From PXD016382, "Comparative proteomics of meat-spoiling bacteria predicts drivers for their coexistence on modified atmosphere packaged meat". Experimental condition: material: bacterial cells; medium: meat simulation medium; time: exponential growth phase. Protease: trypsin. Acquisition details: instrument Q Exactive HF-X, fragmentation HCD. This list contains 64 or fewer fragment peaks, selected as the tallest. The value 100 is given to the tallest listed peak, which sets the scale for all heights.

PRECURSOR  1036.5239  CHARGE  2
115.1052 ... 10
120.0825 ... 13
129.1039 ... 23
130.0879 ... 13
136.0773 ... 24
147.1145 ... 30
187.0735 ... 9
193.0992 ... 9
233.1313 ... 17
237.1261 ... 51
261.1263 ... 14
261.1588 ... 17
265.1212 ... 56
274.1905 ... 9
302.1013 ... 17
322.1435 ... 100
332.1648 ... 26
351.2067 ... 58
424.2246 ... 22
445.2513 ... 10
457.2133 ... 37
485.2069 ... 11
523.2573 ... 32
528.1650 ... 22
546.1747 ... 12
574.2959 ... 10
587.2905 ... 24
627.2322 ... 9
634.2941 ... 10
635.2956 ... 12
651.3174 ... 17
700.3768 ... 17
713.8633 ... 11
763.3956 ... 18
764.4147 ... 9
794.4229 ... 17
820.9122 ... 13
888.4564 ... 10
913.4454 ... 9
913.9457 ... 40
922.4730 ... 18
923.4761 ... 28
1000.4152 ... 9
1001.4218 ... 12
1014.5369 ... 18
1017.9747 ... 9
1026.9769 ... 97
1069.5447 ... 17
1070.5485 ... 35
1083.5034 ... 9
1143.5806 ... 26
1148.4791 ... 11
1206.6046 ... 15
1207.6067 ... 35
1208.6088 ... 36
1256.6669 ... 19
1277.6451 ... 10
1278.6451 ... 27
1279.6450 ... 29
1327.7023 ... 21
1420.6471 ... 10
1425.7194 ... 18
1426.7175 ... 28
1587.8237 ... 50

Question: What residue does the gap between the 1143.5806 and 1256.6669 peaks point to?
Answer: The two peaks differ by 113.0863; this matches leucine or isoleucine (L/I), residue mass 113.0841.

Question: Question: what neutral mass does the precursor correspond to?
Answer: Applying (m/z − 1.00728) × 2 yields 2071.033 Da.

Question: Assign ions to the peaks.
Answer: y1-18 = 129.1039 | y1-17 = 130.0879 | imm(Y) = 136.0773 | y1 = 147.1145 | a2 = 237.1261 | y2 = 261.1588 | b2 = 265.1212 | b3 = 322.1435 | internal PYA = 332.1648 | y3 = 424.2246 | internal PYAI = 445.2513 | a4 = 457.2133 | b4 = 485.2069 | internal PYAIE = 574.2959 | y4 = 587.2905 | y5 = 700.3768 | y13^2 = 794.4229 | y8 = 1014.5369 | y9 = 1143.5806 | y10 = 1256.6669 | y11 = 1327.7023 | y13 = 1587.8237

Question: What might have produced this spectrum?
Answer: TYGYPYAIESQVLYYNK, probability 90%